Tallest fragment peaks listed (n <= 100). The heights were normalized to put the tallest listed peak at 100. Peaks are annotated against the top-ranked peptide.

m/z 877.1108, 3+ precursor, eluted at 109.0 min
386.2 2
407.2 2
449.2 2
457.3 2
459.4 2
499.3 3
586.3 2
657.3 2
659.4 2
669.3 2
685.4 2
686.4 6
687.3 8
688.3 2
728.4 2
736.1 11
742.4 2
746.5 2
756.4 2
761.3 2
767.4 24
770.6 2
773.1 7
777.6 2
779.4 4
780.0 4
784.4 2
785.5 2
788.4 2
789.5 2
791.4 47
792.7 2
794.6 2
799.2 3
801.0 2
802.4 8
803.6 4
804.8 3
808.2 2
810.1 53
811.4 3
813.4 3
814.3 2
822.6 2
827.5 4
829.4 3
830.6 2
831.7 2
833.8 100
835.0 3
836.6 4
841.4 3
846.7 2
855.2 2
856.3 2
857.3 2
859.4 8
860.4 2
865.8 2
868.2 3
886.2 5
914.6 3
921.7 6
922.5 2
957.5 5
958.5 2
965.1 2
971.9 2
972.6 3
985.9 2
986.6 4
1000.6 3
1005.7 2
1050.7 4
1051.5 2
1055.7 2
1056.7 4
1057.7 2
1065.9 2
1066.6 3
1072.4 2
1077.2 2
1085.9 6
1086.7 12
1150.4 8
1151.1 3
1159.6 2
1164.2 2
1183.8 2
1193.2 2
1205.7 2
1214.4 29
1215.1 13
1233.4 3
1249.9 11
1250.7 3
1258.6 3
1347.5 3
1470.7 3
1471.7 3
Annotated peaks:
| m/z | ion |
|---|---|
| 459.4 | y4 |
| 788.4 | y7 |
| 859.4 | y8 |
| 1159.6 | y12 |
| 822.6 | y17++ |
| 914.6 | y19++ |
| 499.3 | b5 |
| 687.3 | b7 |
| 802.4 | b8 |
| 1470.7 | b15 |
| 736.1 | b15++ |
| 1214.4 | b25++ |
| 841.4 | y8-H2O |
| 784.4 | b8-H2O |
| 1249.9 | b26++ or y26-H2O++ |
| 688.3 | b7 13C |
| 803.6 | b8 13C |
| 860.4 | y8 13C |
| 1471.7 | b15 13C |
Ranking:
- ISGQIGMDPSSGQLVSGGVAEEAKQAL - 0.99
Modifications: none | Explained intensity: 19% | Cleavages seen: 9 of 26 | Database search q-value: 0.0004 | Taxon: Homo sapiens | Precursor neutral mass: 2628.311 Da | Residues whose order the peaks leave open: I1-I5, G6-M7, P9-S10, S11-V15, S16-V19, E21-A23, K24-Q25, A26-L27

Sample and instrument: Species: Homo sapiens. The sample: method: Orbitrap Fusion Lumos, chymotrypsin digest, CID. Protease: chymotrypsin. Fragmentation was done with CID. MS2 resolution: low (0.5 m/z tolerance).